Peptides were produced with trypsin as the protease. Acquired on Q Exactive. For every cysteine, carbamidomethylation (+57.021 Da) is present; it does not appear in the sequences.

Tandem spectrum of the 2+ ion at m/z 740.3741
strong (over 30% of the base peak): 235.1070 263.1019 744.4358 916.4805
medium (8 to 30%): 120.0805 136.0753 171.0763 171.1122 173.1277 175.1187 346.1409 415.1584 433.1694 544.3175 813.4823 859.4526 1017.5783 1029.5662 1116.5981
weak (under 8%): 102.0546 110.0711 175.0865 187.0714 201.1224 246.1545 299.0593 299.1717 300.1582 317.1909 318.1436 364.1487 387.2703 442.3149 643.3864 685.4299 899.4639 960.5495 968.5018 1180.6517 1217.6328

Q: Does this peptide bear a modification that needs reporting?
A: None to report.

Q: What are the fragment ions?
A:
ion	m/z
y1	175.12
y2	246.15
y3	317.19
y5	544.32
y6	643.39
y7	744.44
y8	859.45
y9	916.48
y10	1029.57
y11	1116.60
y12	1217.63
b2	263.10
b3	364.15
y9-NH3	899.46
b3-H2O	346.14
b4-H2O	433.17
a2	235.11
int. IG	171.11
int. SI-CO	173.13
int. SI	201.12
int. NLA	299.17
F immonium	120.08

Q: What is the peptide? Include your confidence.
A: DFTSIGDTVNLAAR
Confidence: high

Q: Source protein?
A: Adenylate cyclase, class 3 (SAMN04487775_10931, A0A1I3MGS5, Treponema bryantii), residues 631 to 644; number of other genes with the same peptide: 2.

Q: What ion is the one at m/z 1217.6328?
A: Peak m/z 1217.6328 -> y12: the last 12 residues (TSIGDTVNLAAR), charge 1+.

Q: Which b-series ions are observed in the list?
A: b2 and b3.

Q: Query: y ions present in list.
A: y1, y2, y3, y5, y6, y7, y8, y9, y10, y11 and y12.